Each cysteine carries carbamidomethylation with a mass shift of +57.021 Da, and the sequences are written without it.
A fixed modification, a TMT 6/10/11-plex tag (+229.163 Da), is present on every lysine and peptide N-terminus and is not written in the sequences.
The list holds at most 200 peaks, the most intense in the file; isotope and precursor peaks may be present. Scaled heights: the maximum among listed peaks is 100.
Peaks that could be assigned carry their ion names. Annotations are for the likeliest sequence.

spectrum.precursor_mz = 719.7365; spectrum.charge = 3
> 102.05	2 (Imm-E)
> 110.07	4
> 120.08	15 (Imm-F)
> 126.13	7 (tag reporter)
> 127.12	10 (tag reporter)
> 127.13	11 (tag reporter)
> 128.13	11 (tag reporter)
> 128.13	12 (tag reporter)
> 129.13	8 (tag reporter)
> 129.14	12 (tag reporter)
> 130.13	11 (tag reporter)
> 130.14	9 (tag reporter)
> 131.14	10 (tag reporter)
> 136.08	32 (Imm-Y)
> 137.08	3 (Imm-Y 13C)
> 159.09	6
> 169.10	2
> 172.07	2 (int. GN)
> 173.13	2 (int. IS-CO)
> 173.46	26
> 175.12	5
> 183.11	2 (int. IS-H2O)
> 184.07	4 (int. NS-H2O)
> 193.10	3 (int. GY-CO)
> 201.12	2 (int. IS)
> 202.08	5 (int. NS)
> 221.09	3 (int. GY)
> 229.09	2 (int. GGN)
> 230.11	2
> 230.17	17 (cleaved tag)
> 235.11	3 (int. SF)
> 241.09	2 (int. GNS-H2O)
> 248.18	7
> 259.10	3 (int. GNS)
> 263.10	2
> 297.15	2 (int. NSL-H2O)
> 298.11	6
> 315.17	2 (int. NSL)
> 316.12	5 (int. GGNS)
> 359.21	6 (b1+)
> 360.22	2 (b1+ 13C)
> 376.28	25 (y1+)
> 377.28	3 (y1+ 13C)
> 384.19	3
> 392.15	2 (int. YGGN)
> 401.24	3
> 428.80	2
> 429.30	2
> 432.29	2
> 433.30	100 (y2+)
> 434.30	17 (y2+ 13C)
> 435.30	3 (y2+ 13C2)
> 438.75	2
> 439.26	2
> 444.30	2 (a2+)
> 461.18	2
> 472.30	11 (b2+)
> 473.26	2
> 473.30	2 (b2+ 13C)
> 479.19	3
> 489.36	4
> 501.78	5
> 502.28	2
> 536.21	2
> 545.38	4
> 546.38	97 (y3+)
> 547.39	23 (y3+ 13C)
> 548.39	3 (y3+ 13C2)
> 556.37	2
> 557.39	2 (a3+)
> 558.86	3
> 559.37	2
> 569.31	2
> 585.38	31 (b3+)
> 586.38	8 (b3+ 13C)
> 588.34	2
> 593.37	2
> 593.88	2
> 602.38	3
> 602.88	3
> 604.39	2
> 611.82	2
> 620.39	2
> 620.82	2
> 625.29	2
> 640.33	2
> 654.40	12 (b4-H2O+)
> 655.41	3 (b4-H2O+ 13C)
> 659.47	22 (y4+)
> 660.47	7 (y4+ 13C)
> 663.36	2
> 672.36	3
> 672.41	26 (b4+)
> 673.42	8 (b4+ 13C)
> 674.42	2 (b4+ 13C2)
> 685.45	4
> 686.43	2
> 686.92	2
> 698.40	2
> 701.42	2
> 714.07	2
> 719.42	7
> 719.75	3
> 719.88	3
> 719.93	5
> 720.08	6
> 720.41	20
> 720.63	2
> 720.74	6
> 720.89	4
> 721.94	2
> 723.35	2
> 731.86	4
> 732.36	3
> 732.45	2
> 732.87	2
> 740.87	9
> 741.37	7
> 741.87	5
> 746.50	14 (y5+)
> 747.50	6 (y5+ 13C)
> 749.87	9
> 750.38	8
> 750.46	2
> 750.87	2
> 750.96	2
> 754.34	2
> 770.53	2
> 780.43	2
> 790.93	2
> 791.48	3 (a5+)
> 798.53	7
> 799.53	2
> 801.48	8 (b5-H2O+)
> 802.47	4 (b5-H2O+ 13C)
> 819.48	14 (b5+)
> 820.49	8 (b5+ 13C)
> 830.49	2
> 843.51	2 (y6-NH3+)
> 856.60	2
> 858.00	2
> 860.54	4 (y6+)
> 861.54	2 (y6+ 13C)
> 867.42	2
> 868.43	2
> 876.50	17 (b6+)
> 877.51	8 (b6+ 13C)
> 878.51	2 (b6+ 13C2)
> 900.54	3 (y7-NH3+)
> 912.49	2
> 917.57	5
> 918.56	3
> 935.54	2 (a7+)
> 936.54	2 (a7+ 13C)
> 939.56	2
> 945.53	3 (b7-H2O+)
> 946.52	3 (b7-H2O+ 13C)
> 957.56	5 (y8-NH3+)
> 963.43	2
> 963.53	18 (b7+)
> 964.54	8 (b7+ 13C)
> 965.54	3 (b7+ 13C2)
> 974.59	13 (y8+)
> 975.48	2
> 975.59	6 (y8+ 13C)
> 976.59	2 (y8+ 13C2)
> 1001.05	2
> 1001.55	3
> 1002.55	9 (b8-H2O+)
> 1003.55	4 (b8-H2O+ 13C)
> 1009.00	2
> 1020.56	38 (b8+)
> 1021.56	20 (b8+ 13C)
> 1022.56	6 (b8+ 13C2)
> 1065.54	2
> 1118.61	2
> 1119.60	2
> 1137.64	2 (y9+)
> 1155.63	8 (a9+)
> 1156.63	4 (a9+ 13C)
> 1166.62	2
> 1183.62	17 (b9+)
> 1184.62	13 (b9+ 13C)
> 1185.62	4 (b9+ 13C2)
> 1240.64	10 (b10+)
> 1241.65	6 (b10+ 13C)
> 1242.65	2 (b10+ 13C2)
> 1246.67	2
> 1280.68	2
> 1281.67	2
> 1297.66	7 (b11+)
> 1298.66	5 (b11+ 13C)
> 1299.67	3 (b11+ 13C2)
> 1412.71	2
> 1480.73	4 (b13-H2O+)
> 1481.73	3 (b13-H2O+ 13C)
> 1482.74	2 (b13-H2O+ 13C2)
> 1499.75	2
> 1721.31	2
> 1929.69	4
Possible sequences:
1. EIISFGSGYGGNSLLGK - very high, 99%
Elemental formula: C92[13C]8H159N21[15N]2O29
Calculated monoisotopic mass: 2156.1883 Da
Precursor error: -0.3 ppm
Bond coverage: 16 of 16
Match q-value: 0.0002
Precursor neutral mass: 2156.188 Da

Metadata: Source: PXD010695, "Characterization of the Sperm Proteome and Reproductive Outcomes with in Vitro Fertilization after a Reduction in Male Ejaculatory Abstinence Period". The sample was obtained from Homo sapiens. Conditions of this sample: material: sperm from semen; clinical group: normal. Proteolysis was carried out with trypsin. Instrument: Orbitrap Fusion; fragmentation: HCD.